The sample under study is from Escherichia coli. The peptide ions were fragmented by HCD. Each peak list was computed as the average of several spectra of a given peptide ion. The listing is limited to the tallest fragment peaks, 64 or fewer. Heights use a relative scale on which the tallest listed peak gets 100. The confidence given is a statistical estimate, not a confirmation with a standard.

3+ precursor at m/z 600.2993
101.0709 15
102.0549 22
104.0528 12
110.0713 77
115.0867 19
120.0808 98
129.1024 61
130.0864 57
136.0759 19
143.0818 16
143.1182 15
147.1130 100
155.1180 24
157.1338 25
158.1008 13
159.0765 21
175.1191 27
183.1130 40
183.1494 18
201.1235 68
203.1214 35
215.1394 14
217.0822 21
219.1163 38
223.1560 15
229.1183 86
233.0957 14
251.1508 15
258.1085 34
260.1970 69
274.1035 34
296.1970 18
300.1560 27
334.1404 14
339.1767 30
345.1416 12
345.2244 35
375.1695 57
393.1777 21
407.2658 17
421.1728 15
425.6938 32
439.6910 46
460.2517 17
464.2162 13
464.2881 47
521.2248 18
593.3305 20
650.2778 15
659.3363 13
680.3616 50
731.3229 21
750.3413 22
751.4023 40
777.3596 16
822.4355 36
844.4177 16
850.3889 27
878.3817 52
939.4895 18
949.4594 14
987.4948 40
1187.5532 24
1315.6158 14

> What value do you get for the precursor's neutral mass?
The value is 1797.876 Da, the product of (m/z − 1.00728) and 3.

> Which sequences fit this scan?
LDAALQDEVAASEGFLK and a sodium ion in place of a proton (+21.982 Da), position not fixed by the fragments [99%]

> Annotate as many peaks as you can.
Q immonium at 101.0709, E immonium at 102.0549, internal-AA-CO at 115.0867, F immonium at 120.0808, y1-H2O at 129.1024, y1-NH3 at 130.0864, internal-AA at 143.0818, y1 at 147.1130, internal-AS at 159.0765, a2 at 201.1235, internal-SE at 217.0822, b2 at 229.1183, internal-DAA at 258.1085, y2 at 260.1970, internal-SEG at 274.1035, b3 at 300.1560, internal-EGF at 334.1404, internal-ASEG at 345.1416, y3 at 407.2658, internal-SEGF at 421.1728, y4 at 464.2881, y5 at 593.3305, y6 at 680.3616, y7 at 751.4023, y8 at 822.4355, a8 at 850.3889, b8 at 878.3817, y11 at 1187.5532, y12 at 1315.6158

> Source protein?
Lysine/arginine/ornithine-binding periplasmic protein (argT, P09551), residues 177 to 193.